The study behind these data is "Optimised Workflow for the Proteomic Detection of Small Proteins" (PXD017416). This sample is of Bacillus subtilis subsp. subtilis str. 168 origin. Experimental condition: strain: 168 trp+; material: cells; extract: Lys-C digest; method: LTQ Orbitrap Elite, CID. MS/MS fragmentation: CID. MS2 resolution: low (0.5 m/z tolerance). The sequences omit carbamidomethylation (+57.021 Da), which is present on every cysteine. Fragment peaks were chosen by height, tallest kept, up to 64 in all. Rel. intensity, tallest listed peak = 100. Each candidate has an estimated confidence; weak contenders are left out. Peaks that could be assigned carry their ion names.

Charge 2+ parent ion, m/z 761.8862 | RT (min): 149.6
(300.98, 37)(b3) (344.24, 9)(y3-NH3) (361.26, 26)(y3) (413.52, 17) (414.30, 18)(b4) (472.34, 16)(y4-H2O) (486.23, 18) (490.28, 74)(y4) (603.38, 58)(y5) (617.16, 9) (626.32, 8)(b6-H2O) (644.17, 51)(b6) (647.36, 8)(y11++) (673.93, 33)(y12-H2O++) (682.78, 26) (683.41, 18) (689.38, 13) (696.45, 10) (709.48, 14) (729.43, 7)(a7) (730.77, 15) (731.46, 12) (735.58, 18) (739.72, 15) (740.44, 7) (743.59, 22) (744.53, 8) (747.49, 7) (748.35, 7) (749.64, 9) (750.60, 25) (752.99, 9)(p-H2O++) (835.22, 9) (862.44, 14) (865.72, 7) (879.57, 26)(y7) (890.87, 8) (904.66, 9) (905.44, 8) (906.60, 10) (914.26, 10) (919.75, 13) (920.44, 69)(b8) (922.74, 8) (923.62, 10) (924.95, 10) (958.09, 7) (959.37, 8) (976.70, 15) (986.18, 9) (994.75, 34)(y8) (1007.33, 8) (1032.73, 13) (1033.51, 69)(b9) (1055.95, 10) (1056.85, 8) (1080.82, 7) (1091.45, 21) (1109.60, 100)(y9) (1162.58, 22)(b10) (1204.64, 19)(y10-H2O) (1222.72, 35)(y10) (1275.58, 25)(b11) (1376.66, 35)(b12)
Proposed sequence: [Carbamyl]-DAALDDLYLELTK
Assignment confidence: 90%
Formula: C67H107N15O25; Precursor error: +1.0 ppm; Backbone bonds with an ion: 10 of 12; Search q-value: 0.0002; Protein match: ABC-type transporter ATP-binding protein EcsA (ecsA, P55339); Location: 229-241; Species: Bacillus subtilis; Measured neutral mass: 1521.758 Da; Residues whose order the peaks leave open: D1-A2, L7-Y8